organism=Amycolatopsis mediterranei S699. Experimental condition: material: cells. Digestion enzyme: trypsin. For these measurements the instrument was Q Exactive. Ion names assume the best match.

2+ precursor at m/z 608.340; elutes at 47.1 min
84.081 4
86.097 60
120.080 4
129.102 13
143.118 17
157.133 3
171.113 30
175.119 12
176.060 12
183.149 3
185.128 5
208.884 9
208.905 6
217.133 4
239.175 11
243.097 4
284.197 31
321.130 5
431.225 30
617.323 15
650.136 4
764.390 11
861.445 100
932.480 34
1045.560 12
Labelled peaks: 175.119 is y1 +R | 617.323 is y5 | 764.390 is y6 +F | 861.445 is y7 +P | 431.225 is y7++ | 932.480 is y8 +A | 1045.560 is y9 +I | 171.113 is b2 +VA | 284.197 is b3 +I | 143.118 is a2 | 157.133 is int(AI-CO) | 185.128 is int(AI) | 86.097 is L/I immonium | 120.080 is F immonium
Candidate: VAIAPFAELER
P(correct): 99%
Modifications: none | Formula: C56H90N14O16 | Calculated monoisotopic mass: 1214.6659 Da | Matched intensity: 83% | Cleavages seen: 6 of 10 | Species: Amycolatopsis mediterranei | Residues the ladder does not order: V1-A2, A7-E10